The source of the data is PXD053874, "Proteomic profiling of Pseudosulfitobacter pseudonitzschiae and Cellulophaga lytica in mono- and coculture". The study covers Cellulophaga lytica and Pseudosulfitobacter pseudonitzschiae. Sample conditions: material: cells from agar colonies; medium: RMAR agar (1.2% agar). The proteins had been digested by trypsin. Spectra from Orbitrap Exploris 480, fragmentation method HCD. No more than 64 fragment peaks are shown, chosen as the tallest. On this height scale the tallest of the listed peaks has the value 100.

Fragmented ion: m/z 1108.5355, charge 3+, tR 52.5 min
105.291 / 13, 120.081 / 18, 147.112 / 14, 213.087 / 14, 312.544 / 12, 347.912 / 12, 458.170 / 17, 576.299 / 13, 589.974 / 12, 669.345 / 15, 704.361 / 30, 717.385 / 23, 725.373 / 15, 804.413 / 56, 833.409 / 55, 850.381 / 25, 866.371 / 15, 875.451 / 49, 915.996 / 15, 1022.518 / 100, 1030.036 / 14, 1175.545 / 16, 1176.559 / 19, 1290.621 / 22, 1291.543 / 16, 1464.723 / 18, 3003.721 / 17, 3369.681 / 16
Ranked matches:
#1 VSFLEQEPNMDPDLTIEETIFASDNEVLK (90%)
Mods: none
Mass error: +1.3 ppm
Intensity explained: 66%
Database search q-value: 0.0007
Measured neutral mass: 3322.585 Da
Order taken from the database: V1-E5, P8-M10, D11-I20, D24-L28
Assignments: imm(F) at 120.081; y1 at 147.112; internal DP at 213.087; internal PNMD at 458.170; b5 at 576.299; internal PDLTIE at 669.345; b6 at 704.361; y6 at 717.385; y7 at 804.413; b7 at 833.409; y8 at 875.451; y9 at 1022.518; b10 at 1175.545; b10 13C at 1176.559